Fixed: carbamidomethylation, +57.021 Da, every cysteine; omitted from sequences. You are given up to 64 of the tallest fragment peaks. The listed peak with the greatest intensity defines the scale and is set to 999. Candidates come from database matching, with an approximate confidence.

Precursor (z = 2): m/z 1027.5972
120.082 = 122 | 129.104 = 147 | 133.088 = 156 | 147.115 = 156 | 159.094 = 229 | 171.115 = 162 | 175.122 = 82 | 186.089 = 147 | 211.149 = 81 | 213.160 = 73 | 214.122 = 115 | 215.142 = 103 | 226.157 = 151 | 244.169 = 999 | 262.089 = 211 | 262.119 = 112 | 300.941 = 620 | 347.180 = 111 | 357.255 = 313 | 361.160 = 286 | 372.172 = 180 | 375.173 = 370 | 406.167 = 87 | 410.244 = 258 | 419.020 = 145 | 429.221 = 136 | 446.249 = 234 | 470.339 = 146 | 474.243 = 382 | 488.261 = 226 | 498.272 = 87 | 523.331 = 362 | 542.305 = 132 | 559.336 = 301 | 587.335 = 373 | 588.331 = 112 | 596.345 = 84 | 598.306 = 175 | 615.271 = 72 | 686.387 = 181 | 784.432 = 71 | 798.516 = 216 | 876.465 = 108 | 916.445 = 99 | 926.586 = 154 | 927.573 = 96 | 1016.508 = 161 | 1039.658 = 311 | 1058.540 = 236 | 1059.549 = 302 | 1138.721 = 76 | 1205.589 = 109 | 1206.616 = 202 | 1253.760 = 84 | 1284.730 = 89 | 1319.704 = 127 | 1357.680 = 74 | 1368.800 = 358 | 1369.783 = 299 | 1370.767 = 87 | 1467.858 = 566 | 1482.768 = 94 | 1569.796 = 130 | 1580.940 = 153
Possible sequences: {"VGGM(ox)LIVDDVLQGGTILLPK": "99%"}
Mods: oxidation on M4 | Calculated monoisotopic mass: 2053.1493 Da | Precursor mass error: +14.9 ppm | Matched intensity: 55% | Bonds covered: 14 of 19 | From protein: tRNA 5-hydroxyuridine methyltransferase (trmR, A0A2R7ZVR2) | Residues: 159-178 | Taxon: Carnobacterium divergens | Neutral mass: 2053.180 Da | Stretches of unproven order: V1-G3, G13-I16
Identified fragments:
129.10 a2
147.12 y1
214.12 b3
226.16 y2-H2O
244.17 y2
262.09 internal GGM(ox)
357.26 y3
361.16 b4
375.17 internal GGM(ox)L
410.24 b5-CH4SO
446.25 a5
470.34 y4
474.24 b5
523.33 b6-CH4SO
559.34 a6
587.34 b6
686.39 b7
798.52 y8
916.45 b9
926.59 y9
1039.66 y10
1138.72 y11
1253.76 y12
1368.80 y13
1467.86 y14
1580.94 y15

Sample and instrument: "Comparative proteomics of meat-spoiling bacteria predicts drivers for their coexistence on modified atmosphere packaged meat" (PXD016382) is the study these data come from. Sample conditions: material: bacterial cells; medium: meat simulation medium; time: exponential growth phase. Enzymatic digestion was performed using trypsin. Setup: Q Exactive HF-X, HCD.